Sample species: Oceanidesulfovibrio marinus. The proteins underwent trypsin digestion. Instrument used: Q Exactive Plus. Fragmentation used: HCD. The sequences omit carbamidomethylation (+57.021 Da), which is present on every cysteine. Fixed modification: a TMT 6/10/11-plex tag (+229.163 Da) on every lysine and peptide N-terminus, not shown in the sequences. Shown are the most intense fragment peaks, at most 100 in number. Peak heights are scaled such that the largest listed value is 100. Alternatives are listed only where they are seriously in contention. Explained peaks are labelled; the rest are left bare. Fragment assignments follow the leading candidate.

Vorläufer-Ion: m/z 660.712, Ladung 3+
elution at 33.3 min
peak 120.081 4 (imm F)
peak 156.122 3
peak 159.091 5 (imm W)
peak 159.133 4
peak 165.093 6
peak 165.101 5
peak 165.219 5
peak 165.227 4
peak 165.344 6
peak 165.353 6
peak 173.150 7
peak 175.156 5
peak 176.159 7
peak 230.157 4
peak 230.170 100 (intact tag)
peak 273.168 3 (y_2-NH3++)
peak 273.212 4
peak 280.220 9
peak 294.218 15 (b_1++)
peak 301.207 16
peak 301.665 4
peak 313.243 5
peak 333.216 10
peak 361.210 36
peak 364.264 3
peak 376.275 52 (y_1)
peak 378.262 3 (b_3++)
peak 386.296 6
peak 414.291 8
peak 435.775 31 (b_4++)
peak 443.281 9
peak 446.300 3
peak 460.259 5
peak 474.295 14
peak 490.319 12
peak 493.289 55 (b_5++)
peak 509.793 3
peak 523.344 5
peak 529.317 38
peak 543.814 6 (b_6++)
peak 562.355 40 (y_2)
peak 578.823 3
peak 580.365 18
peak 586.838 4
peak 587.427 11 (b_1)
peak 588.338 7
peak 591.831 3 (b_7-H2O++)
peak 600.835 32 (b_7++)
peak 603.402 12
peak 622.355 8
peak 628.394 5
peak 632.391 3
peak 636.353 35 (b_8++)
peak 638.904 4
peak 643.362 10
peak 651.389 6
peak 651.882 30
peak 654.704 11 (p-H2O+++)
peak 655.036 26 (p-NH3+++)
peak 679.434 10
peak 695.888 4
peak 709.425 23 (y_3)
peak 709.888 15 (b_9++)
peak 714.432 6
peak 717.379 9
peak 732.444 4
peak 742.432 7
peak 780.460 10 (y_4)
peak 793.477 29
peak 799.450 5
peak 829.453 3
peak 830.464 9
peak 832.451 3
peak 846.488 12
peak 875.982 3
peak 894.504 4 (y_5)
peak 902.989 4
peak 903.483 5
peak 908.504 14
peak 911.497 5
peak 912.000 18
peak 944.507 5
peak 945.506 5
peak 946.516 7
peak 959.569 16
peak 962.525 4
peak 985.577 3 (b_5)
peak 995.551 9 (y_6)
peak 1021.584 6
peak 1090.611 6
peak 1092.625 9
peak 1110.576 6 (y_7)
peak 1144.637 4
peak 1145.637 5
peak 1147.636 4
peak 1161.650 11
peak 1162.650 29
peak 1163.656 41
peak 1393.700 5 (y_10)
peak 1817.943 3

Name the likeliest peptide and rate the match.
1. KPADDTNAFWK, very strong, 99%
Likely also present: MLNELNK (2+), giving 474.295 b_2, 490.319 y_2, 588.338 b_3, 603.402 y_3, 717.379 b_4, 732.444 y_4, 830.464 b_5, 846.488 y_5, 944.507 b_6, 959.569 y_6